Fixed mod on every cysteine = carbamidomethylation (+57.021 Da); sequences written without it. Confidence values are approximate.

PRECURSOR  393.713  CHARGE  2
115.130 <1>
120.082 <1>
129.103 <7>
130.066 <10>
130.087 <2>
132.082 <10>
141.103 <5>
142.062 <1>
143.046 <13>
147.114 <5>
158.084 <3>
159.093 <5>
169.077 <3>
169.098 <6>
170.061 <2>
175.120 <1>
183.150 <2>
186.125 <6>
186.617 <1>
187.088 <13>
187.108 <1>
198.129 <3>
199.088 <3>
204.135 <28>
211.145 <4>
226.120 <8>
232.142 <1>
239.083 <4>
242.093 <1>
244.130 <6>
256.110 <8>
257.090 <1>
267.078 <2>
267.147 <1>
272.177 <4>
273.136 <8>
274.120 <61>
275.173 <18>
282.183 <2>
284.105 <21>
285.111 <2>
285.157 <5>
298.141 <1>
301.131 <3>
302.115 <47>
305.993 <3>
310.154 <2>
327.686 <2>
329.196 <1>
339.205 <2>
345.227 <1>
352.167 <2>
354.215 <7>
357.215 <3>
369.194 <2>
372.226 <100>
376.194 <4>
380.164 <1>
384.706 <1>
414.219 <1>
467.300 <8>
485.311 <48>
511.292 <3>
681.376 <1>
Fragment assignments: y1-H2O (129.10) | y1-NH3 (130.09) | PA-CO internal (141.10) | y1 (147.11) | imm(W) (159.09) | PA internal (169.10) | IP-CO internal (183.15) | y2-H2O (186.13) | y4++ (186.62) | y2-NH3 (187.11) | y2 (204.14) | IP internal (211.15) | PAG internal (226.12) | a2 (274.12) | y3 (275.17) | IPA internal (282.18) | b2-H2O (284.11) | b2 (302.12) | y6-NH3++ (327.69) | IPAG internal (339.21) | y4-H2O (354.22) | y4 (372.23) | prec-H2O++ (384.71) | y5 (485.31)
Peptide call: N[+0.9840]WIPAGK (prob. 99%)
Elemental formula: C37H55N9O10
Share of listed intensity explained: 73%
From protein: Homer protein homolog 3 (HOMER3, Q9NSC5)
Taxon: Homo sapiens
Order not shown by the fragments: N1-W2

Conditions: Organism: Homo sapiens. Peptides were produced with trypsin as the protease. Fragmentation technique: HCD.